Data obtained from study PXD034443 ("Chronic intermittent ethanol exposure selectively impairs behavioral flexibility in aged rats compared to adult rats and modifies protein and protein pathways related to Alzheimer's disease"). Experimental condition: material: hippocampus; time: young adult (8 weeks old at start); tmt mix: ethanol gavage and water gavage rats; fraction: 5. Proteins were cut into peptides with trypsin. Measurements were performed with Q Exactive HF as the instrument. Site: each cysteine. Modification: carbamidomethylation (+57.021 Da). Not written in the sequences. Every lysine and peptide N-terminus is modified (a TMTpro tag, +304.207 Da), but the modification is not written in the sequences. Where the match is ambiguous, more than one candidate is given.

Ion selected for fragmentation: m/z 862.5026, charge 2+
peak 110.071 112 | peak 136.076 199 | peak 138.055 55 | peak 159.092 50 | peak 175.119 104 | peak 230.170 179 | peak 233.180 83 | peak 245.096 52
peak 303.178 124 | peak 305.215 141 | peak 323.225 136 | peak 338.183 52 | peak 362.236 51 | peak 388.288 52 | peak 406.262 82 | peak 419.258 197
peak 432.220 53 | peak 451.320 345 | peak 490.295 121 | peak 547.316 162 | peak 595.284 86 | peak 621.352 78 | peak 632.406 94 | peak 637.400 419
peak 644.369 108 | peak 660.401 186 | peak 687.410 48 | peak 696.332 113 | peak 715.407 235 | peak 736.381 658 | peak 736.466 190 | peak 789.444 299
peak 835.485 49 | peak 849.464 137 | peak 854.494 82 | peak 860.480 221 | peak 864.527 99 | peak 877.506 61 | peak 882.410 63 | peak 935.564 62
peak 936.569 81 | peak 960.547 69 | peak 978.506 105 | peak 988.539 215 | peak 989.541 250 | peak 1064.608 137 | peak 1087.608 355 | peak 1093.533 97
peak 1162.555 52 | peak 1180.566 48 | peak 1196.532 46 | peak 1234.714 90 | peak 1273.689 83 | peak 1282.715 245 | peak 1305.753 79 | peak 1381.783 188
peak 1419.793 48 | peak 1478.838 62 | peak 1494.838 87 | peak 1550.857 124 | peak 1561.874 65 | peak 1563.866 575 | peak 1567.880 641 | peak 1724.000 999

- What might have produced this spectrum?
  NAGIEAQVWK
Chance of being right: 99%
Alternatives: none in contention

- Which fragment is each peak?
  159.092 is imm. W | 305.215 is tag ion | 419.258 is b1 | 451.320 is y1 | 490.295 is b2 | 547.316 is b3 | 632.406 is a4 | 637.400 is y2 | 644.369 is y9-H2O++ | 660.401 is b4 | 736.466 is y3 | 789.444 is b5 | 860.480 is b6 | 864.527 is y4 | 935.564 is y5 | 960.547 is a7 | 988.539 is b7 | 989.541 is b7 13C | 1064.608 is y6 | 1087.608 is b8 | 1234.714 is y8 | 1273.689 is b9 | 1305.753 is y9 | 1724.000 is precursor

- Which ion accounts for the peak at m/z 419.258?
  Identity of m/z 419.258: b1 - the first residue (N), charge 1+.

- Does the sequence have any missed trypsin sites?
  No site was missed.

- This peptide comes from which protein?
  Synaptopodin (Synpo, Q9Z327), residues 916 to 925.